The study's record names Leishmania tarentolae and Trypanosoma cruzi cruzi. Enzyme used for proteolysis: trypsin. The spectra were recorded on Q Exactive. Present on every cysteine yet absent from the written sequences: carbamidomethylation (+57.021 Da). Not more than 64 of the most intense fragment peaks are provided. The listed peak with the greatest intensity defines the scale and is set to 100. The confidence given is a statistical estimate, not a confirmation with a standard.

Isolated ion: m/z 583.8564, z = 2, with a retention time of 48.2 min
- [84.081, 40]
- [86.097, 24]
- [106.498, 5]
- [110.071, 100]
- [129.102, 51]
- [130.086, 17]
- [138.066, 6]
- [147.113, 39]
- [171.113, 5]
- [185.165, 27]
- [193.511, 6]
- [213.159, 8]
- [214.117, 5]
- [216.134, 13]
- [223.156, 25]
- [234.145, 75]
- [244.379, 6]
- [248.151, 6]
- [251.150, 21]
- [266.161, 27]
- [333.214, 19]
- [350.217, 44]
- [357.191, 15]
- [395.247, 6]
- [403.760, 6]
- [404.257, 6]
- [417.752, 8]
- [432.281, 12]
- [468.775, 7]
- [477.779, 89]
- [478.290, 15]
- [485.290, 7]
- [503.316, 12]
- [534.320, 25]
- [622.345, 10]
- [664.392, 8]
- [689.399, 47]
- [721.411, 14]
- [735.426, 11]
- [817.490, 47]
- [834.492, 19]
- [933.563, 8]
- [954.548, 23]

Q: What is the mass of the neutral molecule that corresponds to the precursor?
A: 1165.698 Da, where the mass equals 2 times (m/z − 1.00728).

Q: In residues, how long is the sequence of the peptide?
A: The peptide is 10 residues long.

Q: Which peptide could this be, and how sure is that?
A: VLHKWAVVSK
How sure: firm, 99%
Close rivals: n/a

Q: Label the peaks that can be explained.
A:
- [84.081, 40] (immonium K-NH3)
- [86.097, 24] (immonium L/I)
- [106.498, 5] (?)
- [110.071, 100] (immonium H)
- [129.102, 51] (y1-H2O)
- [130.086, 17] (y1-NH3)
- [138.066, 6] (?)
- [147.113, 39] (y1)
- [171.113, 5] (internal AV)
- [185.165, 27] (a2)
- [193.511, 6] (?)
- [213.159, 8] (b2)
- [214.117, 5] (?)
- [216.134, 13] (y2-H2O)
- [223.156, 25] (internal LH-CO)
- [234.145, 75] (y2)
- [244.379, 6] (?)
- [248.151, 6] (?)
- [251.150, 21] (internal LH)
- [266.161, 27] (internal HK)
- [333.214, 19] (y3)
- [350.217, 44] (b3)
- [357.191, 15] (internal WAV)
- [395.247, 6] (?)
- [403.760, 6] (?)
- [404.257, 6] (?)
- [417.752, 8] (b7++)
- [432.281, 12] (y4)
- [468.775, 7] (y8-H2O++)
- [477.779, 89] (y8++)
- [478.290, 15] (?)
- [485.290, 7] (internal KWAV)
- [503.316, 12] (y5)
- [534.320, 25] (y9++)
- [622.345, 10] (?)
- [664.392, 8] (b5)
- [689.399, 47] (y6)
- [721.411, 14] (?)
- [735.426, 11] (b6)
- [817.490, 47] (y7)
- [834.492, 19] (b7)
- [933.563, 8] (b8)
- [954.548, 23] (y8)

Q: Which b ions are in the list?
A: b2, b3, b5, b6, b7 and b8.

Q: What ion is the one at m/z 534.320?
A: Peak m/z 534.320 -> y9++: the last 9 residues (LHKWAVVSK), charge 2+.

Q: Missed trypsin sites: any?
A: 1 skipped, after K4.

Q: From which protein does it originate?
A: Uncharacterized protein (C3747_33g76, A0A2V2X350, Trypanosoma cruzi), residues 2 to 11 (not unique: other genes encoding it, 2).